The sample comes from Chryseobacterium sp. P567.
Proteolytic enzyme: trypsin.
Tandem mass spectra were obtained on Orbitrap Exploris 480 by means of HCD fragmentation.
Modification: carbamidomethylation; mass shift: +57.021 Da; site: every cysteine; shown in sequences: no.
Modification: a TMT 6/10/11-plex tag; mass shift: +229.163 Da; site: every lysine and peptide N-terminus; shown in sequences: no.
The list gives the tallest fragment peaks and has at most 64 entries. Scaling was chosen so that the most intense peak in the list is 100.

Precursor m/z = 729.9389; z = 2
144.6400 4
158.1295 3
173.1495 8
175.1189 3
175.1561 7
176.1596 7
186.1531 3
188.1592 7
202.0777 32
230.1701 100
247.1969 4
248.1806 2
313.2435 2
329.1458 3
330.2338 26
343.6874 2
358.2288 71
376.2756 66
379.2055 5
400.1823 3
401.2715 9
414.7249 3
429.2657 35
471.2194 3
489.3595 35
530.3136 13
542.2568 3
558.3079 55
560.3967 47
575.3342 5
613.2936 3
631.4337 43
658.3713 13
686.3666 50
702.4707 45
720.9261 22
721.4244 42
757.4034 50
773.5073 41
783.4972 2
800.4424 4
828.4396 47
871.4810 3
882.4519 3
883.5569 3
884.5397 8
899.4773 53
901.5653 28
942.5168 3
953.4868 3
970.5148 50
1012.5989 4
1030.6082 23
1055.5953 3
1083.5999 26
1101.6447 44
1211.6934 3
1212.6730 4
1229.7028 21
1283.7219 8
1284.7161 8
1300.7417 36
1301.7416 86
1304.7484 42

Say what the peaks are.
{"376.28": "y1 +K", "489.36": "y2 +L", "560.40": "y3 +A", "631.43": "y4 +A", "702.47": "y5 +A", "773.51": "y6 +A", "901.57": "y7 +Q", "1030.61": "y8 +E", "1101.64": "y9 +A", "358.23": "b1 +Q", "429.27": "b2 +A", "558.31": "b3 +E", "686.37": "b4 +Q", "757.40": "b5 +A", "828.44": "b6 +A", "899.48": "b7 +A", "970.51": "b8 +A", "1083.60": "b9 +L", "884.54": "y7-NH3", "1012.60": "y8-H2O", "882.45": "b7-NH3", "953.49": "b8-NH3", "330.23": "a1", "401.27": "a2", "530.31": "a3", "658.37": "a4", "800.44": "a6", "871.48": "a7", "942.52": "a8", "720.93": "precursor-H2O^2+", "721.42": "precursor-NH3^2+", "329.15": "internal-AEQ", "400.18": "internal-AEQA", "230.17": "intact tag"}

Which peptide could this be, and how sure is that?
{"QAEQAAAALK": "99%"}

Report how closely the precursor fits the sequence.
The calculated m/z comes out at 729.9377, for an error of +1.7 ppm.

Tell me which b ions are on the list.
b1, b2, b3, b4, b5, b6, b7, b8 and b9.

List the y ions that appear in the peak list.
y1, y2, y3, y4, y5, y6, y7, y8 and y9.

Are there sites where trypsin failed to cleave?
Zero missed sites.